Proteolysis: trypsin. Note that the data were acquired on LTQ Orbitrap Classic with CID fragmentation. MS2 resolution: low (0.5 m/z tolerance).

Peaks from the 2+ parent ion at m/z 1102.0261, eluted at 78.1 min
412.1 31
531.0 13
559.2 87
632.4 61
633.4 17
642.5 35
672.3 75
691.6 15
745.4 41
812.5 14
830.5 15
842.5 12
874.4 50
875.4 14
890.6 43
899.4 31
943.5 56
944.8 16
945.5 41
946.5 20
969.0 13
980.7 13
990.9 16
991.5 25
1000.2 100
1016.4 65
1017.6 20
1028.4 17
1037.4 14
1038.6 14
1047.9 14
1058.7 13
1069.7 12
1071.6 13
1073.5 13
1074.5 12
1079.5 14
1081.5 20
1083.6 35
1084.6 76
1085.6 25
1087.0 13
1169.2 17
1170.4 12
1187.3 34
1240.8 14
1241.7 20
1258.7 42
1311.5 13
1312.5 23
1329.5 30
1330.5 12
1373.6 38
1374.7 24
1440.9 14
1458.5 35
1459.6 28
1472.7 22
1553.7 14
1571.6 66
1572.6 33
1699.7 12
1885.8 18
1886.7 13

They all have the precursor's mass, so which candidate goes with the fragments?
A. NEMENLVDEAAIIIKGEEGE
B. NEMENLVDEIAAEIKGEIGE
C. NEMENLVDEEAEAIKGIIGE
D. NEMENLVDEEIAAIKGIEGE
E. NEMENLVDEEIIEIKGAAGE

Answer B: NEMENLVDEIAAEIKGEIGE.

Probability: 0.99
Interpreted peaks:
mz,ion
632.4,y6
633.4,y6 isotope
745.4,y7
812.5,b7-H2O
830.5,b7
874.4,y8
875.4,y8 isotope
943.5,b17++
945.5,y9 or b8
980.7,y18++
1000.2,b18++
1016.4,y10
1017.6,y10 isotope
1028.4,b19++
1187.3,b10
1241.7,y12-NH3 or b11-NH3
1258.7,y12
1311.5,b12-H2O
1312.5,b12-NH3
1329.5,b12
1330.5,b12 isotope
1373.6,y13
1374.7,y13 isotope
1458.5,b13
1459.6,b13 isotope
1472.7,y14
1553.7,b14-H2O
1571.6,b14
1572.6,b14 isotope
1699.7,b15 or y16
1885.8,b17
1886.7,b17 isotope